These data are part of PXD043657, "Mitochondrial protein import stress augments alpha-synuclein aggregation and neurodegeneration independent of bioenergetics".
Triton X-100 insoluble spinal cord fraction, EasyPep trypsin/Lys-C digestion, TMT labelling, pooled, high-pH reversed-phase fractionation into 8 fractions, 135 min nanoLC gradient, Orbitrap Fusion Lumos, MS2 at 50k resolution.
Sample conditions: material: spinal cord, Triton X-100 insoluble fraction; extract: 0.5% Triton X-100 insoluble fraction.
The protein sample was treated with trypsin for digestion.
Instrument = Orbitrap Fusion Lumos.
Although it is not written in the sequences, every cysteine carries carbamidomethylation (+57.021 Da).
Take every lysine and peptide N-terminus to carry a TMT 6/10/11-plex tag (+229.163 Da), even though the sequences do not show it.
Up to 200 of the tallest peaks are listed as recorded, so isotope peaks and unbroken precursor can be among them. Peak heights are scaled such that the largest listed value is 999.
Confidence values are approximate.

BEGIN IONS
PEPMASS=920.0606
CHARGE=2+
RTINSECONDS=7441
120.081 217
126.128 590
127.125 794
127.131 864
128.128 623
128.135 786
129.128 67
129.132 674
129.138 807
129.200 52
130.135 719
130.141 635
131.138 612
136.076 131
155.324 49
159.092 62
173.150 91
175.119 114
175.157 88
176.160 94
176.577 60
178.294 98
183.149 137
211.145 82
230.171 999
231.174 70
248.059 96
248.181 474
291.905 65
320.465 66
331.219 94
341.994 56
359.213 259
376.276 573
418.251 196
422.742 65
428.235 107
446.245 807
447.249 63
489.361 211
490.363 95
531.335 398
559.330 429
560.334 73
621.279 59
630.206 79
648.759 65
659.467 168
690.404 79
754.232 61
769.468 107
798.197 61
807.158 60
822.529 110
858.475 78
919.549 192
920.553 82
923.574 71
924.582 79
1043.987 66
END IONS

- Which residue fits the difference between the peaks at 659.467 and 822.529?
  The gap amounts to 163.062; the matching residue is tyrosine (Y) at residue mass 163.063.

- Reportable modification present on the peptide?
  No reportable modification.

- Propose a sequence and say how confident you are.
  ESIPLFTYGLIK
Confidence: secure

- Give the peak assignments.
  376.276 [y1]; 489.361 [y2]; 659.467 [y4]; 822.529 [y5]; 923.574 [y6]; 359.213 [b1]; 446.245 [b2]; 559.330 [b3]; 769.468 [b5]; 428.235 [b2-H2O]; 331.219 [a1]; 418.251 [a2]; 531.335 [a3]; 183.149 [IP-CO internal]; 211.145 [IP internal]; 120.081 [immonium F]; 136.076 [immonium Y]; 230.171 [intact tag]; 126.128 [reporter]; 127.125 [reporter]; 127.131 [reporter]; 128.128 [reporter]; 128.135 [reporter]; 129.128 [reporter]; 129.132 [reporter]; 129.138 [reporter]; 130.135 [reporter]; 130.141 [reporter]; 131.138 [reporter]; 231.174 [intact tag 13C]; 447.249 [b2 13C]; 490.363 [y2 13C]; 560.334 [b3 13C]; 924.582 [y6 13C]

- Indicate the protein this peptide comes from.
  Cytosolic arginine sensor for mTORC1 subunit 2 (Castor2, Q8CAB8), residues 18 to 29.

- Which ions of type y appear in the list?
  y1, y2, y4, y5 and y6.